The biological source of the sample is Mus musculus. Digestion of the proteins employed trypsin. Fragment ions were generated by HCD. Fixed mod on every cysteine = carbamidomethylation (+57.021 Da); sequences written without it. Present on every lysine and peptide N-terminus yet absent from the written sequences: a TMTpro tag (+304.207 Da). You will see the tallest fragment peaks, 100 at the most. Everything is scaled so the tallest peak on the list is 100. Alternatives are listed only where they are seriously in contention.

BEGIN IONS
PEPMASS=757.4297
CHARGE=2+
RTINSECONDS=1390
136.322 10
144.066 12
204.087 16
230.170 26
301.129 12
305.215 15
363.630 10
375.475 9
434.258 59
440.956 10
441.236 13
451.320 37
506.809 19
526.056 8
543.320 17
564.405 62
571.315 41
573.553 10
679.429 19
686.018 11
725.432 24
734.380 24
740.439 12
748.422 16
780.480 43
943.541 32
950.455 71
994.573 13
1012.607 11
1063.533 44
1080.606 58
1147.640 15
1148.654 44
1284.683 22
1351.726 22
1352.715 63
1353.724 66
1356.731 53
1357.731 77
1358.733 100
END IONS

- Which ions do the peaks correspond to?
  451.320: y1 +K; 564.405: y2 +L; 679.429: y3 +D; 780.480: y4 +T; 943.541: y5 +Y; 1080.606: y6 +H; 434.258: b1 +E; 571.315: b2 +H; 734.380: b3 +Y; 950.455: b5 +TD; 1063.533: b6 +L; 543.320: a2; 748.422: p-H2O++; 301.129: int. HY; 305.215: cleaved tag

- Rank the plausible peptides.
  {"EHYTDLK": 0.99}

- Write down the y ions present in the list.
  y1, y2, y3, y4, y5 and y6.

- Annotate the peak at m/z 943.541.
  The ion at m/z 943.541 is y5, corresponding to the last 5 residues (YTDLK), charge 1+.

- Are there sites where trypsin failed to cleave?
  There are none.

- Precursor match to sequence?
  By calculation the m/z is 757.4289, which means an error of +1.0 ppm.